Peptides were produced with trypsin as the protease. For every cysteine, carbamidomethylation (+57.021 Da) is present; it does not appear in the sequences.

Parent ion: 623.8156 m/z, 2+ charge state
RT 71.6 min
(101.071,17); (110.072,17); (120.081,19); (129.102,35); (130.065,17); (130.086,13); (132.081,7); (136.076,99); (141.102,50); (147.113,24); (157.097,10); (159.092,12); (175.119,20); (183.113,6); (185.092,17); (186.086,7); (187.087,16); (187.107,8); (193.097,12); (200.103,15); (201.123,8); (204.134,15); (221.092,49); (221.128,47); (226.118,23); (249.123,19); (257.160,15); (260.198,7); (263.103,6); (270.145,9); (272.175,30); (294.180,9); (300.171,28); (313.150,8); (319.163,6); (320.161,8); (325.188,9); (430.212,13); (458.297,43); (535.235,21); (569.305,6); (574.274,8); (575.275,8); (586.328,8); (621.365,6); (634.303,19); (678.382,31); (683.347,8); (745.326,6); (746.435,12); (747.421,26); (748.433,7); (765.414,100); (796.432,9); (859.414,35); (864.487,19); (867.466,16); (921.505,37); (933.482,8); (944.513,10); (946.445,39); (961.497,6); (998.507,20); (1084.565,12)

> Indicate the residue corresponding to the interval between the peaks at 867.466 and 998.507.
Peak-to-peak difference 131.041; matches methionine (M), residue mass 131.040.

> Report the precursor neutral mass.
(m/z − 1.00728) × 2 = 1245.617 Da.

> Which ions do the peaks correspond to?
147.113 y1 +K | 569.305 y5 | 683.347 y6 +N | 796.432 y7 +L | 867.466 y8 +A | 998.507 y9 +M | 249.123 b2 +TF | 129.102 y1-H2O | 130.086 y1-NH3 | 221.128 a2 | 110.072 imm(H) | 120.081 imm(F)

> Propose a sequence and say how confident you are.
TFMALNHGLDK (highly likely)
Likely interfering peptide: LWSPQVSEDGK (2+), giving 204.134 y2 | 300.171 b2 | 319.163 y3 | 535.235 y5 | 634.303 y6 | 859.414 y8 | 946.445 y9